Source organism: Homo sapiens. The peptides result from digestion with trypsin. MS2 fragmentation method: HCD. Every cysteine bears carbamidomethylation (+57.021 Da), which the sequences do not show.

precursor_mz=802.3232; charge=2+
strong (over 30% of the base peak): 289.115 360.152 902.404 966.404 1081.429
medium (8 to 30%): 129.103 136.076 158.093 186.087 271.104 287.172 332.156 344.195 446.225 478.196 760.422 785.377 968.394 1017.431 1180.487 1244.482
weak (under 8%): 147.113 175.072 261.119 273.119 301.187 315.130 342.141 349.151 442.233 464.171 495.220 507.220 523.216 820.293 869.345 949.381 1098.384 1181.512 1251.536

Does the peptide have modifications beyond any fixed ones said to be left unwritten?
Yes: oxidation on M10.

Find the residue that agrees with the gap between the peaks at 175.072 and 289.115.
Gap 114.043: asparagine (N), residue mass 114.043.

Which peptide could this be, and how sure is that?
* SSNAYDPSQM[+15.9949]CAEK, probability 0.99

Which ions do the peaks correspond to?
* 129.10 = y1-H2O
* 136.08 = immonium Y
* 147.11 = y1
* 158.09 = internal NA-CO
* 175.07 = b2
* 186.09 = internal NA
* 261.12 = a3
* 271.10 = b3-H2O
* 273.12 = internal SNA
* 289.12 = b3
* 332.16 = a4
* 342.14 = b4-H2O
* 349.15 = internal NAY
* 360.15 = b4
* 495.22 = a5
* 507.22 = y4
* 523.22 = b5
* 869.35 = y7
* 902.40 = y8-CH4SO
* 949.38 = y8-NH3
* 966.40 = y8
* 1017.43 = y9-CH4SO
* 1081.43 = y9
* 1244.48 = y10
* 1251.54 = y11-CH4SO

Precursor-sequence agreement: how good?
The calculated m/z is 802.3218, so the error is +1.8 ppm.

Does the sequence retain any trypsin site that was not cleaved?
Missed cleavages: none.

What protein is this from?
Bromodomain adjacent to zinc finger domain protein 1A (BAZ1A, Q9NRL2), residues 960 to 973.